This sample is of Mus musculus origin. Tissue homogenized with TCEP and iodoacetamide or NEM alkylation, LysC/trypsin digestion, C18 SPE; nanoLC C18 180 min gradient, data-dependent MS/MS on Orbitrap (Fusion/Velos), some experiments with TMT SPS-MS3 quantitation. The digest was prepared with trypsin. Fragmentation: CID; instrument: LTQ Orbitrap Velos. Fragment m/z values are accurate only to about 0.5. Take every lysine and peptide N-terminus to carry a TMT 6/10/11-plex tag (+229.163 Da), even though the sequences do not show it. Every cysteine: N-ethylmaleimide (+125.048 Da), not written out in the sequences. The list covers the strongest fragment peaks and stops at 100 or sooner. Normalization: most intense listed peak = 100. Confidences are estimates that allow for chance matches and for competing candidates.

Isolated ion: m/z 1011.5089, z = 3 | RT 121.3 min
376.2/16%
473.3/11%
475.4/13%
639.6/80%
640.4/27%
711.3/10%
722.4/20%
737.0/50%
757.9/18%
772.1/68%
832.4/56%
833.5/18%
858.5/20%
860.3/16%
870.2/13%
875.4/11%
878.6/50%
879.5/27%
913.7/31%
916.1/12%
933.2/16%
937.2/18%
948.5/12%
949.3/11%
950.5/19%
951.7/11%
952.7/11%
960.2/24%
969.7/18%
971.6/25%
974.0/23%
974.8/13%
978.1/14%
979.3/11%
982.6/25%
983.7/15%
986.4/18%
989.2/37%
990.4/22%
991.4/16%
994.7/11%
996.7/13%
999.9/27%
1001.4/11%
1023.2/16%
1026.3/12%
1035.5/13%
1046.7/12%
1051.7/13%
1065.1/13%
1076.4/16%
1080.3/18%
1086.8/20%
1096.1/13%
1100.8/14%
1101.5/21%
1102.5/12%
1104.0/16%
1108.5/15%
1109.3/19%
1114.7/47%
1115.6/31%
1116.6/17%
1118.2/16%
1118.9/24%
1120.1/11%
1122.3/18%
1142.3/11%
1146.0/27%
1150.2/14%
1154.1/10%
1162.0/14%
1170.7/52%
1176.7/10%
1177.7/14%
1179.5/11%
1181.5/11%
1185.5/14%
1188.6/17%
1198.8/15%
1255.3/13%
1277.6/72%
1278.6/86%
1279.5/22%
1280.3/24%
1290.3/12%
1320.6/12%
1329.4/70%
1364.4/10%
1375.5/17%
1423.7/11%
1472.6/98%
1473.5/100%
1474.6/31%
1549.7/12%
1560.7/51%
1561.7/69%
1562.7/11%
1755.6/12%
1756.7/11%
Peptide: FINS[Formyl]LPGQYPSVPSCAMSMYTK
Assignment confidence: outside chance
Annotated peaks: 376.2 y1, 737.0 y10++, 772.1 b12-H2O++, 832.4 b5, 833.5 b5 isotope, 858.5 y5, 878.6 y13++, 960.2 y14++, 978.1 b15-H2O++, 986.4 b7, 989.2 y6, 990.4 y6 isotope, 1100.8 y17++, 1114.7 b8, 1115.6 b8 isotope, 1277.6 b9, 1278.6 b20++, 1329.4 b21++, 1375.5 y9, 1472.6 y10, 1473.5 y10 isotope, 1560.7 b12, 1755.6 y13, 1756.7 y13 isotope